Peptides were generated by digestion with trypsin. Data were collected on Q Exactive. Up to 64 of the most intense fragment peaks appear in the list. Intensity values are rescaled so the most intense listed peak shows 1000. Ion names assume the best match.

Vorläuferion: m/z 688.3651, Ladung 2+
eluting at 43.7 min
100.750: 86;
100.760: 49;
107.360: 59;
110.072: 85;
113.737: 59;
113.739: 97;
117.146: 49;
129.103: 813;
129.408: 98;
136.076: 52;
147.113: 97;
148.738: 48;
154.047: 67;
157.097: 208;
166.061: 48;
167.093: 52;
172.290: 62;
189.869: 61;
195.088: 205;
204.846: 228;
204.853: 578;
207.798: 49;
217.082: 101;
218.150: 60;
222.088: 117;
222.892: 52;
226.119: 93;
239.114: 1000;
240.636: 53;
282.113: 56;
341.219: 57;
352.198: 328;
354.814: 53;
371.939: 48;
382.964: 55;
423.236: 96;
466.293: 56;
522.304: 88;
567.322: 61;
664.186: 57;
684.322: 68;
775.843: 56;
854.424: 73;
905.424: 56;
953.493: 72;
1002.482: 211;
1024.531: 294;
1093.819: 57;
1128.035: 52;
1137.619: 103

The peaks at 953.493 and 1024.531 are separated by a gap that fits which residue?
Delta = 71.038; match: alanine (A) (residue mass 71.037).

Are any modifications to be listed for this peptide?
No reportable modification.

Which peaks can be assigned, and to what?
147.11 is y1 | 218.15 is y2 | 684.32 is y6 | 854.42 is y8 | 953.49 is y9 | 1024.53 is y10 | 1137.62 is y11 | 239.11 is b2 | 352.20 is b3 | 423.24 is b4 | 522.30 is b5 | 129.10 is y1-H2O | 341.22 is internal-AVVA | 110.07 is imm H | 136.08 is imm Y

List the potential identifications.
THIAVVAYSTDAK - 0.99

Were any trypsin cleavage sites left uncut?
Count: 0.

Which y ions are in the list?
y1, y2, y6, y8, y9, y10 and y11.